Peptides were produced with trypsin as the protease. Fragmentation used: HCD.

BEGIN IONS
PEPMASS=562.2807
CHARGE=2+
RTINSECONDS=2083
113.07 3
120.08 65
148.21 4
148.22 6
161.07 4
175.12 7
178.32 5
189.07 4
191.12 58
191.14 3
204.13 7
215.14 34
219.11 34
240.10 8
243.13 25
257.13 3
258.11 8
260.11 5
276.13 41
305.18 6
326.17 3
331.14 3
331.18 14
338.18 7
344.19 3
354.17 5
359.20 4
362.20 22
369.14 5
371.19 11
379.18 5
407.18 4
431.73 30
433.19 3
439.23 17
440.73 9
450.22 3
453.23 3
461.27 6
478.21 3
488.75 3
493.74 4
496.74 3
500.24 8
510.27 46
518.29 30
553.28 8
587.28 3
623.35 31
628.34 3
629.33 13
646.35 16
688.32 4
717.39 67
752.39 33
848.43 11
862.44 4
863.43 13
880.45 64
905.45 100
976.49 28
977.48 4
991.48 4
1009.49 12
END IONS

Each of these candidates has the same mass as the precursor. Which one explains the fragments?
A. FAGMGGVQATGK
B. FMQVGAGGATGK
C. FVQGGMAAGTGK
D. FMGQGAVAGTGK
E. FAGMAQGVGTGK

(E)
b and y ions that find a matching peak: 12 for A, 7 for B, 5 for C, 5 for D and 17 for E.

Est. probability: 0.99
Peaks accounted for: [(120.08, "F immonium"), (161.07, "internal GM-CO"), (189.07, "internal GM"), (191.12, "a2"), (204.13, "y2"), (219.11, "b2"), (260.11, "internal AGM"), (276.13, "b3"), (305.18, "y3"), (331.14, "internal MAQ"), (344.19, "y4-H2O"), (359.20, "y8²⁺"), (362.20, "y4"), (379.18, "a4"), (407.18, "b4"), (450.22, "a5"), (453.23, "y10²⁺"), (461.27, "y5"), (478.21, "b5"), (488.75, "y11²⁺"), (518.29, "y6"), (553.28, "precursor-H2O²⁺"), (628.34, "y7-H2O"), (629.33, "y7-NH3"), (646.35, "y7"), (717.39, "y8"), (848.43, "y9"), (905.45, "y10"), (976.49, "y11")]
Probable second peptide in the scan: LEQEIATYR [z=2] - y1 175.12, b2 243.13, y2 338.18, b3 371.19, y3 439.23, b4 500.24, y4 510.27, y5 623.35, y6 752.39, y7 880.45, y8 1009.49